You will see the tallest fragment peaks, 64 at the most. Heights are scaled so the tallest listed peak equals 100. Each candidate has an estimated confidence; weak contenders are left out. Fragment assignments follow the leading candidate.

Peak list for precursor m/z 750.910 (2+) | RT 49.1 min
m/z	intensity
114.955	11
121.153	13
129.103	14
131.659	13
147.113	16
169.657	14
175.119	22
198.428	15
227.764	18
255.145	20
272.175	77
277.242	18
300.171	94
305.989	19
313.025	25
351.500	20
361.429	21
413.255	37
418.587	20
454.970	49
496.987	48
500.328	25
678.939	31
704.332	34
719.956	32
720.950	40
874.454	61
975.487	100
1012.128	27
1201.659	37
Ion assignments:
* 975.487 = y9
* 300.171 = b2
* 272.175 = a2
* 1201.659 = y11
* 413.255 = b3
* 704.332 = y6
* 175.119 = y1
Putative IDs:
1) WLLLTGISAQQN[Deamidated]R: low, 40%
2) WLLLTGISAQ[Deamidated]QNR: very low, 30%
3) WLLLTGISAQQ[Deamidated]NR: very low, 30%
Source protein: Clathrin heavy chain 1 (CLTC, Q00610) | Location: 164-176 | Species: Homo sapiens

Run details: The sample is from Homo sapiens. Proteolytic enzyme: trypsin. Precursors were fragmented using HCD.